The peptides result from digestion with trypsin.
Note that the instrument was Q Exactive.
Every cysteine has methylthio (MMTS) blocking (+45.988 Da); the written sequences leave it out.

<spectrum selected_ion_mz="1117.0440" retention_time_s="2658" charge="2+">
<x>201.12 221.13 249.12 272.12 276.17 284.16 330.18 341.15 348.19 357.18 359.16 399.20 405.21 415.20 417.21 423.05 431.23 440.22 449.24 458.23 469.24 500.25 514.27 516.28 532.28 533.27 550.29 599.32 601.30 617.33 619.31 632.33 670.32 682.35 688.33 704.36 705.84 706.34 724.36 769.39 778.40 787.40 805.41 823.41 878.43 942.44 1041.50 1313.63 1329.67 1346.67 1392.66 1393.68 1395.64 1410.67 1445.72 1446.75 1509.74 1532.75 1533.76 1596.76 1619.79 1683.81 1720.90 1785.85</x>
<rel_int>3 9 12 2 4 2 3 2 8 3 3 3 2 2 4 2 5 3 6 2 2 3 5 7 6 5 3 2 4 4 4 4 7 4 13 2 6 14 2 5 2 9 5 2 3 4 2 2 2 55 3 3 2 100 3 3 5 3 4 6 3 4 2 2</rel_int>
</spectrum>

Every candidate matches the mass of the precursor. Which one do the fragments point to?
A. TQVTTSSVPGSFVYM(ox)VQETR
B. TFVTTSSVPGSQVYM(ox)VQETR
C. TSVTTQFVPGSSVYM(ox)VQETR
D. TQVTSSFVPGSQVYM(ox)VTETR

The answer is B.

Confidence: almost certain
Fragment assignments:
276.17,y2
405.21,y3
533.27,y4
632.33,y5
942.44,y7
1041.50,y8
1313.63,y11
1410.67,y12
705.84,y12^2+
1509.74,y13
1596.76,y14
1683.81,y15
249.12,b2
348.19,b3
449.24,b4
550.29,b5
724.36,b7
823.41,b8
878.43,y7-CH4SO
1346.67,y12-CH4SO
1392.66,y12-H2O
1619.79,y15-CH4SO
330.18,b3-H2O
431.23,b4-H2O
532.28,b5-H2O
619.31,b6-H2O
706.34,b7-H2O
805.41,b8-H2O
221.13,a2
201.12,internal VT
284.16,internal SVP
341.15,internal QET-H2O
357.18,internal VQE
359.16,internal QET
458.23,internal VQET
469.24,internal PGSQV
1393.68,y12-H2O M+1